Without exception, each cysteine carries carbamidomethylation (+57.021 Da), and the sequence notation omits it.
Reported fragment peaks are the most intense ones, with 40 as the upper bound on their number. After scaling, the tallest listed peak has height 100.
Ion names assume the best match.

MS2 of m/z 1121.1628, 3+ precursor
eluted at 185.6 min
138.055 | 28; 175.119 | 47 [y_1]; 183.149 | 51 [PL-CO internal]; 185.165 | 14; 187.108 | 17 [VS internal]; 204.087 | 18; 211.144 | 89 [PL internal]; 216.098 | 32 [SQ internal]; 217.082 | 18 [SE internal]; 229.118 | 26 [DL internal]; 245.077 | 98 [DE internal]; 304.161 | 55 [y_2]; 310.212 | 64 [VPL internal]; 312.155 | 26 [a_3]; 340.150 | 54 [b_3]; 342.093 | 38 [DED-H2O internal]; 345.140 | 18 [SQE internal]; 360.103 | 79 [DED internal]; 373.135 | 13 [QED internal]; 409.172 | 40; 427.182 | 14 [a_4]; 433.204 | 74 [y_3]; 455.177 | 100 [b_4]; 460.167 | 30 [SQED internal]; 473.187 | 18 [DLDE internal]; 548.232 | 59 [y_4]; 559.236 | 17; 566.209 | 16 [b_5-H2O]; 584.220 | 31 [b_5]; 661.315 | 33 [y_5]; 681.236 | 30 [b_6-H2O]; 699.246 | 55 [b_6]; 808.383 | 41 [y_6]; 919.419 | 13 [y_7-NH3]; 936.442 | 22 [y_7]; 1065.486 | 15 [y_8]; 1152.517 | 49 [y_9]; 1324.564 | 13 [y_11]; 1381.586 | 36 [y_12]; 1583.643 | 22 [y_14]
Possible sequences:
* [Gln->pyro-Glu]-QDLDEDVSQEDVPLVISDGGDSEQFIDEER, firm
Modifications: cyclisation to pyroglutamate on the N-terminus | Calculated mass: 3360.4641 Da | Explained intensity: 92% | Species: Homo sapiens | Order not fixed by the main ion series: Q1-L3, V7-I16, S17-D18, G20-D21

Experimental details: Organism of origin: Homo sapiens. Sample conditions: material: induced sputum supernatant. Dissociation method: HCD.